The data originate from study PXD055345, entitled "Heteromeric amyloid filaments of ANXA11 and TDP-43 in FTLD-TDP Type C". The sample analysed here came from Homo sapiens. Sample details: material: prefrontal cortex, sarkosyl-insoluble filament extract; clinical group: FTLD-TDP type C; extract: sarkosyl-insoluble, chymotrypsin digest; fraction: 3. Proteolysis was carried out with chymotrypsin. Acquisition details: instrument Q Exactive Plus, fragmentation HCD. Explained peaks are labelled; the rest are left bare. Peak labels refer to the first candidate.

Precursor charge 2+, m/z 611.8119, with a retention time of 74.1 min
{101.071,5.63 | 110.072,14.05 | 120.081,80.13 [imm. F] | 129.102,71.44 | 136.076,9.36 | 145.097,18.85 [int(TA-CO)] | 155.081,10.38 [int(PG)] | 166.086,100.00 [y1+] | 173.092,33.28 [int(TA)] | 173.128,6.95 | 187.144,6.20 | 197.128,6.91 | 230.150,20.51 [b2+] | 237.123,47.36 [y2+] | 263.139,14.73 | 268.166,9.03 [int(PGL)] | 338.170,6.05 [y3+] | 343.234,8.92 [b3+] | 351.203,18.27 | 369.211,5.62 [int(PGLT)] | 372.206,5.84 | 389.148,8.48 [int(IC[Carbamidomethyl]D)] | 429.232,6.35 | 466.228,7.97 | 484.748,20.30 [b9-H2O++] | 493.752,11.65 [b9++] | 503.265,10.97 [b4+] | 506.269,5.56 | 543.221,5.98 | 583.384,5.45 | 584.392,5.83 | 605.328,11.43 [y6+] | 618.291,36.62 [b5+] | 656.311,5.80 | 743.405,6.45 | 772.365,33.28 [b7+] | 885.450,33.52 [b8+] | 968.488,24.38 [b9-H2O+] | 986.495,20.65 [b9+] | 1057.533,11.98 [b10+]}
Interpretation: TKIC[Carbamidomethyl]DPGLTAF - 99%
Chemical formula: C54H87N13O17S | Monoisotopic mass: 1221.6064 Da | Precursor mass error: +2.4 ppm | Matched intensity: 73% | Backbone bonds with an ion: 8 of 10 | Protein match: Calcium/calmodulin-dependent protein kinase type II subunit delta (CAMK2D, Q13557) | Protein positions: 370-380 | Residues the ladder does not order: T1-K2, P6-G7